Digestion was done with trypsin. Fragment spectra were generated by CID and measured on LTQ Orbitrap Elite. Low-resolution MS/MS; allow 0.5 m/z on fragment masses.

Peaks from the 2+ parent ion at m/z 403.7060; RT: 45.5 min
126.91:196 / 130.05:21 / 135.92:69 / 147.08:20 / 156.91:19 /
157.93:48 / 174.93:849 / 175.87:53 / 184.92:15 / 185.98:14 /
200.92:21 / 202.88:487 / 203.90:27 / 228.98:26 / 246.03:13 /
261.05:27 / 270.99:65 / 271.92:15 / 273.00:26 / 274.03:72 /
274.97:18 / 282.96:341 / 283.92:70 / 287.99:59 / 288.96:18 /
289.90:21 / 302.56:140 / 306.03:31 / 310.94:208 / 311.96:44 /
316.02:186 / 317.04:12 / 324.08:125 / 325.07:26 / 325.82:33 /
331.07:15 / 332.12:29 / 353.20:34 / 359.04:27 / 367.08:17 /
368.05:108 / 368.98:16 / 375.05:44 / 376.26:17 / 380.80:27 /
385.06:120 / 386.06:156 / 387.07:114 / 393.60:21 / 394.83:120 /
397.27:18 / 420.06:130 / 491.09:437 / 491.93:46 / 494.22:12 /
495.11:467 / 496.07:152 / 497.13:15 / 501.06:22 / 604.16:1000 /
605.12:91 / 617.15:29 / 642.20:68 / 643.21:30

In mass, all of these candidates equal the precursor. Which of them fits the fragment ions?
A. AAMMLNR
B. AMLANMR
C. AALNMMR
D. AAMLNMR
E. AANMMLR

The answer is B, AMLANMR. b and y ions that find a matching peak: 4 for A, 12 for B, 4 for C, 7 for D and 3 for E.

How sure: confident
Interpreted peaks: 157.93 is y1-NH3 | 174.93 is a2 or y1 | 202.88 is b2 | 302.56 is y5++ | 306.03 is y2 | 316.02 is b3 | 368.05 is y6++ | 394.83 is precursor-H2O++ | 420.06 is y3 | 491.09 is y4 | 491.93 is y4 M+1 | 501.06 is b5 | 604.16 is y5 | 605.12 is y5 M+1